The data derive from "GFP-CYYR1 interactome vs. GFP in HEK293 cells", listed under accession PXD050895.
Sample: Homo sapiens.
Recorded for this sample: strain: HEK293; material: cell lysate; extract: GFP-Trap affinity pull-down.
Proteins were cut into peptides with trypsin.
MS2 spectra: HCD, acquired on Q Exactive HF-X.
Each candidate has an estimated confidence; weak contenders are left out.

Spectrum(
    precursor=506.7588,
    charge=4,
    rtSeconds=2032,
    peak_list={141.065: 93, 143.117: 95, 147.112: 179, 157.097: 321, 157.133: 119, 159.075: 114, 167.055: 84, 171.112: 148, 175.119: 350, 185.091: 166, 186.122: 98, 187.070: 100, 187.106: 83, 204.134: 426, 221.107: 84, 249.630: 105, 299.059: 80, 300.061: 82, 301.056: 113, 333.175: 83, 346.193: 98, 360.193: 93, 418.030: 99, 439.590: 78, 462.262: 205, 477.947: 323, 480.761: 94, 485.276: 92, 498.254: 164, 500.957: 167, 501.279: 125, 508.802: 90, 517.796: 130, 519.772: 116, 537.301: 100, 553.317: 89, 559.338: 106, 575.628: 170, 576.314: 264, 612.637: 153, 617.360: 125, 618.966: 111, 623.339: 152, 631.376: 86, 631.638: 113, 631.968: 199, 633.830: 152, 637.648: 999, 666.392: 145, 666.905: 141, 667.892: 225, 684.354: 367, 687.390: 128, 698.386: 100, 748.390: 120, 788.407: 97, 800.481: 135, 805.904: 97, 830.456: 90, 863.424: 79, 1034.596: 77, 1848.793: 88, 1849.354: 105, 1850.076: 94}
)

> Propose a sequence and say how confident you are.
LGENDKTDLDVIRENHR
Certainty: very high, 99%

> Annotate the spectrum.
637.65 (y16(3+)), 684.35 (y11(2+)), 175.12 (y1), 576.31 (y9(2+)), 462.26 (y7(2+)), 575.63 (y14(3+)), 633.83 (y10(2+)), 171.11 (b2), 748.39 (y12(2+)), 519.77 (y8(2+)), 805.90 (y13(2+)), 143.12 (a2)

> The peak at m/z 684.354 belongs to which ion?
That's y11(2+) at m/z 684.354, in other words the last 11 residues (TDLDVIRENHR), charge 2+.